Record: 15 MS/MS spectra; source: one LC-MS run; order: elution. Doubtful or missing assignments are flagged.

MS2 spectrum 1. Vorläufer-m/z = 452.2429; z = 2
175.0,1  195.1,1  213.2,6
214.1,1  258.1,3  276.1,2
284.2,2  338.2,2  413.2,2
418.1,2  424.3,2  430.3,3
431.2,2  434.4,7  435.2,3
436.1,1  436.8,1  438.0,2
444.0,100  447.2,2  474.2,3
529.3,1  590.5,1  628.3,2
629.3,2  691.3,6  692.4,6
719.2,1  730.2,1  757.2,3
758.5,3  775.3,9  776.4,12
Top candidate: KGQ[Deamidated]DVVEK
Match confidence: 0.80
Alternative assignments: another sequence or form (confidence 0.20)
Peak annotations:
258.1 → y2-H2O+
276.1 → y2+
430.3 → b4+
474.2 → y4+
628.3 → b6+
775.3 → y7+

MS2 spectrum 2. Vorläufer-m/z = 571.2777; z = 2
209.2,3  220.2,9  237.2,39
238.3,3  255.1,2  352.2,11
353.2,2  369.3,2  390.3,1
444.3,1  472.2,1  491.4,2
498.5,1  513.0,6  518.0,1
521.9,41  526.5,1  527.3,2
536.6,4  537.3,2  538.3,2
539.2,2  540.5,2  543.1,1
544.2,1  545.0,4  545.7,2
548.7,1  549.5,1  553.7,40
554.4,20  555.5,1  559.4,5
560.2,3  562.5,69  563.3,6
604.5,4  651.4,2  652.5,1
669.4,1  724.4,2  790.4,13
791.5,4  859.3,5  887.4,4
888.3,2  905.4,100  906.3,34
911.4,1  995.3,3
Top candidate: VHN[Deamidated]GEITNEK
Match confidence: 0.99
Modified residues: deamidation on N3 | Chemical formula: C47H76N14O19 | Monoisotopic mass: 1140.5411 Da | Error: -0.2 ppm | Intensity explained: 72% | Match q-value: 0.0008 | Taxon: Butyrivibrio fibrisolvens | Residues whose order the peaks leave open: G4-E5, T7-E9
Peak annotations:
209.2 → a2+
220.2 → b2-NH3+
237.2 → b2+
352.2 → b3+
353.2 → b3+ isotope
521.9 → y9++
538.3 → b5+
562.5 → parent-H2O++
604.5 → y5+
651.4 → b6+
652.5 → b6+ isotope
790.4 → y7+
791.5 → y7+ isotope
887.4 → y8-H2O+
905.4 → y8+
906.3 → y8+ isotope
995.3 → b9+

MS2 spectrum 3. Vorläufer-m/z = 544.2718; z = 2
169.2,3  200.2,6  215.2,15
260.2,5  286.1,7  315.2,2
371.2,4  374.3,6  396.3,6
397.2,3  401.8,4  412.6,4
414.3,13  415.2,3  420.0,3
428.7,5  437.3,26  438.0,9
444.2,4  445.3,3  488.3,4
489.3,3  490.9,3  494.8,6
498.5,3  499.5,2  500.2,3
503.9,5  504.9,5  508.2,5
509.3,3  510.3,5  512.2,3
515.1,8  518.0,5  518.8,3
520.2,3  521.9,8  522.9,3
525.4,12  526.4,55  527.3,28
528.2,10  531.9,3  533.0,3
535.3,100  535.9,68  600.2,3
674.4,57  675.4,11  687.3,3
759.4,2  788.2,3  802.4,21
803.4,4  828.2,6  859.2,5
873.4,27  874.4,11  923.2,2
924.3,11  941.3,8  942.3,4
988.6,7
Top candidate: VN[Deamidated]AQEGNNLK
Match confidence: 0.99
Modified residues: deamidation on N2 | Chemical formula: C44H74N14O18 | Monoisotopic mass: 1086.5306 Da | Error: -1.4 ppm | Intensity explained: 51% | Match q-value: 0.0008 | Taxon: Butyrivibrio fibrisolvens | Residues whose order the peaks leave open: E5-G6, L9-K10
Peak annotations:
215.2 → b2+
260.2 → y2+
286.1 → b3+
374.3 → y3+
396.3 → b4-H2O+
401.8 → y7++
414.3 → b4+
415.2 → b4+ isotope
437.3 → y8++
488.3 → y4+
525.4 → b5-H2O+
535.3 → parent-H2O++
600.2 → b6+
674.4 → y6+
675.4 → y6+ isotope
802.4 → y7+
803.4 → y7+ isotope
873.4 → y8+
874.4 → y8+ isotope
988.6 → y9+

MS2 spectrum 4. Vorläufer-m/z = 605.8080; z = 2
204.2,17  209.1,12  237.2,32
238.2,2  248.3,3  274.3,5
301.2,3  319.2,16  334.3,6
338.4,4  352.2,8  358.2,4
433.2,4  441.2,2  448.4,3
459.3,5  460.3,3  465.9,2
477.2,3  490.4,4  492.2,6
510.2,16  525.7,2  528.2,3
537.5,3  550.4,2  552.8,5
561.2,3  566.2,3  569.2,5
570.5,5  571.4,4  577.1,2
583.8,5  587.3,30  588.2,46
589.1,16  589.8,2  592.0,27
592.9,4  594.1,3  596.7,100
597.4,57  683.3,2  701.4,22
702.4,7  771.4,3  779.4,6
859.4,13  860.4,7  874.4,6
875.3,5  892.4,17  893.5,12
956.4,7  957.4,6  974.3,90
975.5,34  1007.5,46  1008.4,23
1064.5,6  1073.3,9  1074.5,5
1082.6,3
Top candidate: HVDGTPATIN[Deamidated]GK
Match confidence: 0.99
Modified residues: deamidation on N10 | Chemical formula: C51H83N15O19 | Monoisotopic mass: 1209.5990 Da | Error: +2.0 ppm | Intensity explained: 67% | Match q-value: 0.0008 | Taxon: Butyrivibrio fibrisolvens | Residues whose order the peaks leave open: H1-V2, G4-T5, P6-T8
Peak annotations:
204.2 → y2+
209.1 → a2+
237.2 → b2+
301.2 → y3-H2O+
319.2 → y3+
334.3 → b3-H2O+
352.2 → b3+
492.2 → b5-H2O+
510.2 → b5+
587.3 → y6-NH3+
596.7 → parent-H2O++
683.3 → y7-H2O+
701.4 → y7+
702.4 → y7+ isotope
779.4 → b8+
859.4 → y9+
860.4 → y9+ isotope
874.4 → b9-H2O+
892.4 → b9+
893.5 → b9+ isotope
956.4 → y10-H2O+
974.3 → y10+
975.5 → y10+ isotope
1007.5 → b10+
1008.4 → b10+ isotope
1064.5 → b11+

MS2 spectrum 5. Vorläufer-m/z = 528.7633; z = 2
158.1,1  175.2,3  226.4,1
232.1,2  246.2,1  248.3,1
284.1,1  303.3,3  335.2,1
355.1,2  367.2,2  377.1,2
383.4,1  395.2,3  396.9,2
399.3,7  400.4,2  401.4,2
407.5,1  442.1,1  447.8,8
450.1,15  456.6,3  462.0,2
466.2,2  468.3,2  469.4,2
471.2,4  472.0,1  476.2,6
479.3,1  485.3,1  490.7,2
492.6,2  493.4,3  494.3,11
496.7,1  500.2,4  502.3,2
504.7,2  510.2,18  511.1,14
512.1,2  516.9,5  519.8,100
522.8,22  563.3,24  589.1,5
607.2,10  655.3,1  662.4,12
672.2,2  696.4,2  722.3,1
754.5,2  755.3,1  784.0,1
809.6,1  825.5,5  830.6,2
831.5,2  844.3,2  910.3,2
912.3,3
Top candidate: SGSYVLN[Deamidated]STK
Match confidence: 0.99
Modified residues: deamidation on N7 | Chemical formula: C45H73N11O18 | Monoisotopic mass: 1055.5135 Da | Error: -1.4 ppm | Intensity explained: 58% | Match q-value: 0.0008 | Residues whose order the peaks leave open: S1-S3, N7-K10
Peak annotations:
232.1 → b3+
377.1 → b4-H2O+
395.2 → b4+
447.8 → y8-H2O++
450.1 → y4+
476.2 → b5-H2O+
494.3 → b5+
519.8 → parent-H2O++
563.3 → y5+
589.1 → b6-H2O+
607.2 → b6+
662.4 → y6+
825.5 → y7+

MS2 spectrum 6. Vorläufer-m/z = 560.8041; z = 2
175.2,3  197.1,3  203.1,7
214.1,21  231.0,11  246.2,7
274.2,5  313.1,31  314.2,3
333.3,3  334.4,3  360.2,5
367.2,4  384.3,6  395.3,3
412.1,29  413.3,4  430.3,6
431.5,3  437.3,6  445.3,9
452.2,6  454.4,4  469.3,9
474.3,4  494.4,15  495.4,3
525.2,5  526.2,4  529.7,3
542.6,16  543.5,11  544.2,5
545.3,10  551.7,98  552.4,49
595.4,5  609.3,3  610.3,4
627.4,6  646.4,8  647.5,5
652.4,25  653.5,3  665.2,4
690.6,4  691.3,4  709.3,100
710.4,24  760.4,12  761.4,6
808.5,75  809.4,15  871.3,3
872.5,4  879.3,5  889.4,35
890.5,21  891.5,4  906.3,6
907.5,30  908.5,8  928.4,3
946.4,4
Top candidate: VNVVGGTGYVR
Match confidence: 0.90
Modified residues: none | Chemical formula: C49H81N15O15 | Monoisotopic mass: 1119.6037 Da | Error: -8.9 ppm | Intensity explained: 67% | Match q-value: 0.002 | Taxon: Butyrivibrio fibrisolvens | Residues whose order the peaks leave open: V1-N2
Peak annotations:
175.2 → y1+
197.1 → b2-NH3+
214.1 → b2+
274.2 → y2+
313.1 → b3+
384.3 → a4+
395.3 → b4-NH3+
412.1 → b4+
413.3 → b4+ isotope
437.3 → y3+
445.3 → y9-H2O++
452.2 → b5-NH3+
469.3 → b5+
494.4 → y4+
495.4 → y4+ isotope
551.7 → parent-H2O++
595.4 → y5+
609.3 → b7-H2O+
610.3 → b7-NH3+
627.4 → b7+
652.4 → y6+
653.5 → y6+ isotope
691.3 → y7-H2O+
709.3 → y7+
710.4 → y7+ isotope
808.5 → y8+
809.4 → y8+ isotope
907.5 → y9+
908.5 → y9+ isotope
928.4 → b10-H2O+
946.4 → b10+

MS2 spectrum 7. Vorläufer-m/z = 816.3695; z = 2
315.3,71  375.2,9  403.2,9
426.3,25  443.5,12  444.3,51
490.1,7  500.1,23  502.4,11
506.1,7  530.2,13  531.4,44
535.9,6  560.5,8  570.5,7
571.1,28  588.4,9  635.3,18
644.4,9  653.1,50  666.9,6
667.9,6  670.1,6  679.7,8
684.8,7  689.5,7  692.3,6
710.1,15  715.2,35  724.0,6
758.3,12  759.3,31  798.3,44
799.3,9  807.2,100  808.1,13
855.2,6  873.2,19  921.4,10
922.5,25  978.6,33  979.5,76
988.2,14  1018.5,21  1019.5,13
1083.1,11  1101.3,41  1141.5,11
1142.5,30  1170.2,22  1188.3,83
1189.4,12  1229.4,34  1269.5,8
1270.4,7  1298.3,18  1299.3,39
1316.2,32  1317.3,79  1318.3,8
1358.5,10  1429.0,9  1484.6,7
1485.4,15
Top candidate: AMAESYGYDISQ[Deamidated]PAK
Match confidence: 0.98
Modified residues: deamidation on Q12 | Chemical formula: C71H106N16O26S | Monoisotopic mass: 1630.7185 Da | Error: +3.6 ppm | Intensity explained: 66% | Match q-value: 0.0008 | Taxon: Butyrivibrio fibrisolvens | Residues whose order the peaks leave open: A1-M2, P13-A14
Peak annotations:
315.3 → y3+
375.2 → a4+
403.2 → b4+
426.3 → y4-H2O+
444.3 → y4+
490.1 → b5+
531.4 → y5+
635.3 → b6-H2O+
644.4 → y6+
653.1 → b6+
679.7 → y12++
692.3 → b7-H2O+
710.1 → b7+
715.2 → y13++
759.3 → y7+
807.2 → parent-H2O++
855.2 → b8-H2O+
873.2 → b8+
922.5 → y8+
979.5 → y9+
988.2 → b9+
1101.3 → b10+
1142.5 → y10+
1188.3 → b11+
1189.4 → b11+ isotope
1229.4 → y11+
1317.3 → b12+
1318.3 → b12+ isotope
1358.5 → y12+
1485.4 → b14+

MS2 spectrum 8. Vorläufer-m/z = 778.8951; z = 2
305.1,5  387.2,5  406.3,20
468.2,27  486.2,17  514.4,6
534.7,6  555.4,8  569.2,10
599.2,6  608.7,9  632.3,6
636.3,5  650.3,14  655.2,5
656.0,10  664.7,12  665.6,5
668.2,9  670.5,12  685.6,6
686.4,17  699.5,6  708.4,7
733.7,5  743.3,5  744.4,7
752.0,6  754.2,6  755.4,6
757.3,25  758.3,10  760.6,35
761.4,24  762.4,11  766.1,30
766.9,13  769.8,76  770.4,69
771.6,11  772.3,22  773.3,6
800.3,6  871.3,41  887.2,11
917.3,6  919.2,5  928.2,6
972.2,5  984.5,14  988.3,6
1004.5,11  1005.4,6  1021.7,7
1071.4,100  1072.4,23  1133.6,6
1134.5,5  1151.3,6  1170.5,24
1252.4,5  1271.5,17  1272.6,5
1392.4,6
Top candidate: N[Deamidated]GITVSLNSTYTGTK
Match confidence: 0.98
Modified residues: deamidation on N1 | Chemical formula: C66H109N17O26 | Monoisotopic mass: 1555.7730 Da | Error: +1.7 ppm | Intensity explained: 57% | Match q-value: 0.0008 | Taxon: Butyrivibrio fibrisolvens | Residues whose order the peaks leave open: N1-I3, G13-K15
Peak annotations:
305.1 → y3+
387.2 → b4+
406.3 → y4+
468.2 → b5-H2O+
486.2 → b5+
555.4 → b6-H2O+
569.2 → y5+
636.3 → y12++
668.2 → b7-H2O+
670.5 → y6+
686.4 → b7+
757.3 → y7+
758.3 → y7+ isotope
769.8 → parent-H2O++
772.3 → a8+
800.3 → b8+
871.3 → y8+
887.2 → b9+
984.5 → y9+
988.3 → b10+
1071.4 → y10+
1072.4 → y10+ isotope
1133.6 → b11-H2O+
1170.5 → y11+
1271.5 → y12+
1272.6 → y12+ isotope

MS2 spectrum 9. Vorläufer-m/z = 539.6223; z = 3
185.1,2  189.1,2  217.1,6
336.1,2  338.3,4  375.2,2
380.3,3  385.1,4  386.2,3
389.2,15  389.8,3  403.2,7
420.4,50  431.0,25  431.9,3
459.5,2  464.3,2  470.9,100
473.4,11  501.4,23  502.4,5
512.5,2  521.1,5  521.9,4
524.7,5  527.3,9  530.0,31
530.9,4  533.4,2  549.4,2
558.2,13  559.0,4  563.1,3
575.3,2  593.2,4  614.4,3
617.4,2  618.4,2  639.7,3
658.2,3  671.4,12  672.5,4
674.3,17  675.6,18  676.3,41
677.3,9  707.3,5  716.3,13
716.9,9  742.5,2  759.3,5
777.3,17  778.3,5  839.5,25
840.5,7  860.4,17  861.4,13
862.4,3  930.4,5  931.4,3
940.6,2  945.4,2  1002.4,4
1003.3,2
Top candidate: AISYQITPAGIYYR via the M+1 peak
Match confidence: 0.99
Modified residues: none | Chemical formula: C76H114N18O21 | Monoisotopic mass: 1614.8406 Da | Intensity explained: 60% | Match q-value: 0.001 | Taxon: Butyrivibrio fibrisolvens | Residues whose order the peaks leave open: A1-I2, S3-Q5, P8-A9, Y13-R14
Peak annotations:
185.1 → b2+
338.3 → y2+
389.2 → b7++
420.4 → y7++
470.9 → y8++
473.4 → b9++
501.4 → y3+
502.4 → y3+ isotope
527.3 → y9++
558.2 → b11++
614.4 → y4+
671.4 → y5+
672.5 → y5+ isotope
676.3 → b6+
677.3 → b6+ isotope
716.3 → y12++
777.3 → b7+
778.3 → b7+ isotope
839.5 → y7+
840.5 → y7+ isotope
940.6 → y8+

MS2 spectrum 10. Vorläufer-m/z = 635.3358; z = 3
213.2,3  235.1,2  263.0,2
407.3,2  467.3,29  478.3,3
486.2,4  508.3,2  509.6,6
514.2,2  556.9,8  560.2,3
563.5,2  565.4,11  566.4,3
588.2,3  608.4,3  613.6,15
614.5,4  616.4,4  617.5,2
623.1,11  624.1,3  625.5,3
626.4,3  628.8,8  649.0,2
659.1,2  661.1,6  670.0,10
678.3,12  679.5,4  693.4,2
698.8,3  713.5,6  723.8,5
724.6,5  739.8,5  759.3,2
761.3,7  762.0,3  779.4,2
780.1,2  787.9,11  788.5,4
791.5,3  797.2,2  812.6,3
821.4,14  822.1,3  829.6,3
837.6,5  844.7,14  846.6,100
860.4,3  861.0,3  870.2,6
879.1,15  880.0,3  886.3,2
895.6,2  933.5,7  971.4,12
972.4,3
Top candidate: NTLQWKDPEIISAIM[Oxidation]K via the M+1 peak
Match confidence: 0.80
Alternative assignments: another sequence or form (confidence 0.20)
Peak annotations:
407.3 → y3+
478.3 → y4+
556.9 → b9++
565.4 → y5+
566.4 → y5+ isotope
613.6 → b10++
670.0 → b11++
678.3 → y6+
679.5 → y6+ isotope
713.5 → b12++
787.9 → y13++
791.5 → y7+
844.7 → y14++
879.1 → b15++

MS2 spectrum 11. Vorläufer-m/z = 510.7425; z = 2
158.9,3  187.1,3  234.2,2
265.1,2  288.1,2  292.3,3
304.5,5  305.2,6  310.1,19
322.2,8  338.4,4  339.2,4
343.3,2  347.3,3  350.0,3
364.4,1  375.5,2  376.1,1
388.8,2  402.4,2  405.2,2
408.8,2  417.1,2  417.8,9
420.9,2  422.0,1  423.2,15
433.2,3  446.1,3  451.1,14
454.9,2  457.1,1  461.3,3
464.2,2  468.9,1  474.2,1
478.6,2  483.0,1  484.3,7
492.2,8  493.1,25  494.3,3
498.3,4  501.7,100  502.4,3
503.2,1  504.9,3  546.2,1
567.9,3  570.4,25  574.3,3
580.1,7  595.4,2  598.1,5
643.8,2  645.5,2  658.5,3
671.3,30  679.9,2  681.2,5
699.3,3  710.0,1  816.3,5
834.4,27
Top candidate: N[Deamidated]AYTFTFR
Match confidence: 0.98
Modified residues: deamidation on N1 | Chemical formula: C48H65N11O14 | Monoisotopic mass: 1019.4712 Da | Error: -0.8 ppm | Intensity explained: 63% | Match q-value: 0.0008 | Taxon: Butyrivibrio fibrisolvens | Residues whose order the peaks leave open: N1-A2, F7-R8
Peak annotations:
187.1 → b2+
305.2 → y2-NH3+
322.2 → y2+ or a3+
350.0 → b3+
417.8 → y6++
423.2 → y3+
433.2 → b4-H2O+
451.1 → b4+
501.7 → parent-H2O++
570.4 → y4+
580.1 → b5-H2O+
598.1 → b5+
671.3 → y5+
681.2 → b6-H2O+
699.3 → b6+
816.3 → y6-H2O+
834.4 → y6+

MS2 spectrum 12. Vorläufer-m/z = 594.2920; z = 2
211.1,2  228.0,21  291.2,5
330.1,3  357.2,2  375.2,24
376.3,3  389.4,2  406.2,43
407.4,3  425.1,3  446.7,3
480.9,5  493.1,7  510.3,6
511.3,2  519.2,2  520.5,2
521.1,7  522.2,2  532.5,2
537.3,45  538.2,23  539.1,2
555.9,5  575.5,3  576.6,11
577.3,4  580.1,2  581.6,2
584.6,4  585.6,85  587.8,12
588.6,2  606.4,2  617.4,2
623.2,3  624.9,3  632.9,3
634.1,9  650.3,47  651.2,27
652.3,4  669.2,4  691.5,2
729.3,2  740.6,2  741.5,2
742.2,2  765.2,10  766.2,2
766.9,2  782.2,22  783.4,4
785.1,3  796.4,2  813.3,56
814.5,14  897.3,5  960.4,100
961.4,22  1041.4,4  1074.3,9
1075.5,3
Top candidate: INFYIMN[Deamidated]GSK
Match confidence: 0.99
Modified residues: deamidation on N7 | Chemical formula: C54H82N12O16S | Monoisotopic mass: 1186.5692 Da | Error: +0.2 ppm | Intensity explained: 77% | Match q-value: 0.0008 | Taxon: Butyrivibrio fibrisolvens | Residues whose order the peaks leave open: G8-S9
Peak annotations:
228.0 → b2+
291.2 → y3+
375.2 → b3+
376.3 → b3+ isotope
406.2 → y4+
480.9 → y8++
510.3 → a4+
519.2 → y5-H2O+
521.1 → b4-NH3+
522.2 → b4-NH3+ isotope
537.3 → y5+
585.6 → parent-H2O++
634.1 → b5-NH3+
650.3 → y6+
765.2 → b6-NH3+
766.2 → b6-NH3+ isotope
782.2 → b6+
783.4 → b6+ isotope
813.3 → y7+
814.5 → y7+ isotope
897.3 → b7+
960.4 → y8+
961.4 → y8+ isotope
1041.4 → b9+
1074.3 → y9+
1075.5 → y9+ isotope

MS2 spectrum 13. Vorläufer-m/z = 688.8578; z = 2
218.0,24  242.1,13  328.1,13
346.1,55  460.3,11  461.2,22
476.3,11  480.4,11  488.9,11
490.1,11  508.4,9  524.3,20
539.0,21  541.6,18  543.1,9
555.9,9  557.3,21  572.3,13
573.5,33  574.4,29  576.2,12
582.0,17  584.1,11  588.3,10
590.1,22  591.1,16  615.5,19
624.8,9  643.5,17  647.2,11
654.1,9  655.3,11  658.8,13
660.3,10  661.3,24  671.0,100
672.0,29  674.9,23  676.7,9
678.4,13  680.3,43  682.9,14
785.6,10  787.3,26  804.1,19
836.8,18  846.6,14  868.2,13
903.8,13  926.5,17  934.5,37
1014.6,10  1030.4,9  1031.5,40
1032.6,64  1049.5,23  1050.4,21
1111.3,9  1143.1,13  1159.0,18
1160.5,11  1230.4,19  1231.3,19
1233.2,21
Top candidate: DVIDFVN[Deamidated]NIQAK
Match confidence: 0.35
Alternative assignments: DVIDFVNN[Deamidated]IQAK (confidence 0.20); DVIDFVNNIQ[Deamidated]AK (confidence 0.20); another sequence or form (confidence 0.25)
These differ only in where the modification sits.
Peak annotations (top candidate):
218.0 → y2+
328.1 → b3+
346.1 → y3+
573.5 → y5+
590.1 → b5+
787.3 → y7+
804.1 → b7+
934.5 → y8+
1031.5 → b9+
1049.5 → y9+
1230.4 → b11+

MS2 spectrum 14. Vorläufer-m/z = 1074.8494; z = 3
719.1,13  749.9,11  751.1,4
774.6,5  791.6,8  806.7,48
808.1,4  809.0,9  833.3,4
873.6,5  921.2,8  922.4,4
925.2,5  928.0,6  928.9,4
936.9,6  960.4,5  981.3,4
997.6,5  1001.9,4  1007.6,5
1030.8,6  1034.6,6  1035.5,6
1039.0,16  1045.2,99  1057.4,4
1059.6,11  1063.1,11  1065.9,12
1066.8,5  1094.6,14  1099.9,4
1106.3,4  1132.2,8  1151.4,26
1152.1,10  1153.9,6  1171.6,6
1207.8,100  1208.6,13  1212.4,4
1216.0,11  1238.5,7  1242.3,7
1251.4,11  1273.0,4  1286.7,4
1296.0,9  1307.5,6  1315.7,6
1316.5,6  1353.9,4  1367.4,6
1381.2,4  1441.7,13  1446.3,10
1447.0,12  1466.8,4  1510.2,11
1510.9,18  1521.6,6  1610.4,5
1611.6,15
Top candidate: IAGVDM[Oxidation]STPAPIEEALDQFDALISEMEELA via the M+1 peak
Match confidence: 0.60
Alternative assignments: another sequence or form (confidence 0.40)
Peak annotations:
749.9 → b15++
806.7 → b16++
808.1 → y7+
921.2 → y8+
928.0 → b18++
1034.6 → y9+
1094.6 → b21++
1151.4 → b12-H2O+ or b22++
1207.8 → b23++
1251.4 → b24++
1315.7 → b25++
1367.4 → y12+
1381.2 → b26++
1510.2 → b28++
1611.6 → b16+

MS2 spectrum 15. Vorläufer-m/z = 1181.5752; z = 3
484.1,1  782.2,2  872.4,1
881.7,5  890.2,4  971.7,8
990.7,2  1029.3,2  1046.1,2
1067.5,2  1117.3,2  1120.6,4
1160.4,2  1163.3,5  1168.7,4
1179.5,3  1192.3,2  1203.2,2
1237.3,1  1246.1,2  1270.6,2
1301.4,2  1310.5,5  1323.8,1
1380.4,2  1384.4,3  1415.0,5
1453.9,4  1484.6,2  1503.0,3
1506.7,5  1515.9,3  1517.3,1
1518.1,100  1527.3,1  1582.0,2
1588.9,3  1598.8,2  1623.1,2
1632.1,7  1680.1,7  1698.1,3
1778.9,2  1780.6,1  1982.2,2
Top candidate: SNVDLTQYGITGTTEVVYNPSYELLFEEETK via the M+3 peak
Match confidence: 0.60
Alternative assignments: SNVDLTQYGITGTTEVVYN[Deamidated]PSYELLFEEETK via the M+2 peak (confidence 0.25); another sequence or form (confidence 0.15)
Either deamidation, or the instrument picked a heavier isotope.
Taxon: Butyrivibrio fibrisolvens
Peak annotations (top candidate):
782.2 → y6+
890.2 → b17++
971.7 → b18++ or y16-H2O++
1310.5 → y23++
1484.6 → y12+
1506.7 → y26++
1518.1 → b27++
1598.8 → y13+
1778.9 → b17+

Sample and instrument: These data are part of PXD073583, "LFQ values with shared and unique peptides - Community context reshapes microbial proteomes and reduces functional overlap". The digest was prepared with trypsin. MS/MS fragmentation: CID. Fragment m/z values are accurate only to about 0.5.